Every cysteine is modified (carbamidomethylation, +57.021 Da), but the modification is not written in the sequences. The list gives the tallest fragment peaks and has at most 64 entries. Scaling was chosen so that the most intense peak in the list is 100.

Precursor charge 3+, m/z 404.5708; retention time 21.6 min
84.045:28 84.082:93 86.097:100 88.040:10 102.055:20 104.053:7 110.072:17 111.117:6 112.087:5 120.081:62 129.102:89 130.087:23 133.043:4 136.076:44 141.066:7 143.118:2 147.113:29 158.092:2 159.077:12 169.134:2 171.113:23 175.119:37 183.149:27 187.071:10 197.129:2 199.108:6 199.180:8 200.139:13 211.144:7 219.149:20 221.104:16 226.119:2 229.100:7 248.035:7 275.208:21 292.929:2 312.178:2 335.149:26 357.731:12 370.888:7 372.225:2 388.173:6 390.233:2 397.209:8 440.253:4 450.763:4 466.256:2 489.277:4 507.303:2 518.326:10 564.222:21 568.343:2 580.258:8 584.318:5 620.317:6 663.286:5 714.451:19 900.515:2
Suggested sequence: TPLGEPVKDKK
Reliability: 0.99
Alternatives: n/a
Formula: C54H94N14O17
Explained intensity: 56%
Backbone bonds with an ion: 8 of 10
Precursor neutral mass: 1210.691 Da
Order not shown by the fragments: G4-E5, P6-V7
Marked peaks:
| m/z | ion |
|---|---|
| 84.045 | imm(E-H2O) |
| 84.082 | imm(K-NH3) |
| 86.097 | imm(L/I) |
| 88.040 | imm(D) |
| 102.055 | imm(E) |
| 129.102 | y1-H2O |
| 130.087 | y1-NH3 |
| 147.113 | y1 |
| 171.113 | a2 |
| 199.108 | b2 |
| 275.208 | y2 |
| 357.731 | y6++ |
| 370.888 | y10+++ |
| 372.225 | y3-H2O |
| 390.233 | y3 |
| 397.209 | int(PLGE) |
| 440.253 | int(PVKD) |
| 450.763 | y8++ |
| 507.303 | y9++ |
| 518.326 | y4 |
| 568.343 | int(PVKDK) |
| 714.451 | y6 |
| 900.515 | y8 |

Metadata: The sample originates from Arabidopsis thaliana. The sample: strain: Col-0; material: roots; treatment: naphthyl acetic acid; dose: 5 µM; time: 3 days after treatment (17 days growth); medium: 0.3x Murashige and Skoog, 1% sucrose, liquid; extract: anti-GFP co-immunoprecipitation of crosslinked microsomes. Digestion of the proteins employed trypsin. What were the spectra measured on? Q Exactive.